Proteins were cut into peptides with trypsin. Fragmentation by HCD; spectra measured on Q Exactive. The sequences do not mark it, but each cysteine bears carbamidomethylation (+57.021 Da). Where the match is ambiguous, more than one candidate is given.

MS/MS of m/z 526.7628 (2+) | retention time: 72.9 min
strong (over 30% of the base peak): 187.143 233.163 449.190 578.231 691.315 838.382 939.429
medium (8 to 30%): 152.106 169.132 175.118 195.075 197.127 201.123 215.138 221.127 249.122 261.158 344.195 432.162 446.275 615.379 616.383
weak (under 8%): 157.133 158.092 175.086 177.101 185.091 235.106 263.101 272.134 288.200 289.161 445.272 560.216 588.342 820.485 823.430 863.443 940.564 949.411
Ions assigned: y1 +R 175.118 | y2 +N 289.161 | y3 +C 449.190 | y4 +E 578.231 | y5 +L 691.315 | y6 +F 838.382 | y7 +T 939.429 | b2 +LT 215.138 | y1-NH3 158.092 | y2-NH3 272.134 | y3-NH3 432.162 | y4-H2O 560.216 | b2-H2O 197.127 | b3-H2O 344.195 | a2 187.143 | TF-CO internal 221.127 | FL-CO internal 233.163 | TF internal 249.122 | FL internal 261.158
Suggested sequence: LTFLECNR (0.99)
Mods: only the fixed ones | Precursor error: -1.0 ppm | Matched intensity: 79% | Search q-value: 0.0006 | Precursor neutral mass: 1051.511 Da | Stretches of unproven order: none